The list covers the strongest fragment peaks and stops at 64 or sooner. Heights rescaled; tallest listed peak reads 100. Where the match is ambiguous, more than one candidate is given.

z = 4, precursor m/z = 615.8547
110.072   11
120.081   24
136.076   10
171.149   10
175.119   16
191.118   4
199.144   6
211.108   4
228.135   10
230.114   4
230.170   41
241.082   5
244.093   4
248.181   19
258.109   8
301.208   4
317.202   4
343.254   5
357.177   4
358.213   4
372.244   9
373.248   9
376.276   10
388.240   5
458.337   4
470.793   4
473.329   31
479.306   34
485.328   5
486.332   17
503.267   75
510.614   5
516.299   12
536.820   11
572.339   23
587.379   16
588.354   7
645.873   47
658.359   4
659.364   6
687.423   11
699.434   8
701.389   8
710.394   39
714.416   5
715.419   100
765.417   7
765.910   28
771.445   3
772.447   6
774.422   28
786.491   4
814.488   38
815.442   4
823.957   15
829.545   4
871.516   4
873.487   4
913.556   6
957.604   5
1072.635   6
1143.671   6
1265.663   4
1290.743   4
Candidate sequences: {"(tmt)-SADLVVVQEFADQISRPK(tmt)": "99%"}
Calculated monoisotopic mass: 2459.3790 Da
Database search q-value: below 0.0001
Protein's organism: Synechococcus elongatus
Measured neutral mass: 2459.390 Da
Residues the ladder does not order: L4-V5, I14-R16
Explained peaks:
376.276,y1 +K(tmt)
473.329,y2 +P
829.545,y5 +ISR
957.604,y6 +Q
479.306,y6^2
1072.635,y7 +D
536.820,y7^2
358.213,y7^3
1143.671,y8 +A
572.339,y8^2
1290.743,y9 +F
645.873,y9^2
710.394,y10^2 +E
774.422,y11^2 +Q
823.957,y12^2 +V
873.487,y13^2 +V
317.202,b1 +(tmt)-S
388.240,b2 +A
503.267,b3 +D
715.419,b5 +LV
814.488,b6 +V
913.556,b7 +V
699.434,y4-17
470.793,y6-17^2
701.389,y10-18^2
765.417,y11-18^2
765.910,y11-17^2
815.442,y12-17^2
687.423,a5
786.491,a6
171.149,internal-VV-28
199.144,internal-VV
228.135,internal-VQ
230.114,internal-QE-28
244.093,internal-DQ
258.109,internal-QE
357.177,internal-VQE
120.081,imm(F)
230.170,tag ion

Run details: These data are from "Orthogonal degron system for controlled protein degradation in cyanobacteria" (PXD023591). Species sampled: Synechococcus elongatus PCC 7942 = FACHB-805. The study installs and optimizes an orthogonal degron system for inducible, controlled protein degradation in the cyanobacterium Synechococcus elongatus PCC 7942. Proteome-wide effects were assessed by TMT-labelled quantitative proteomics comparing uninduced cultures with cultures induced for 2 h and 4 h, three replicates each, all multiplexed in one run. Recorded for this sample: strain: PCC 7942; method: TMT labelling, nanoLC-MS/MS Q Exactive HF-X, HCD DDA; mixed conditions: uninduced, 2 h induced, 4 h induced degron system (3 replicates each). The proteins had been digested by trypsin.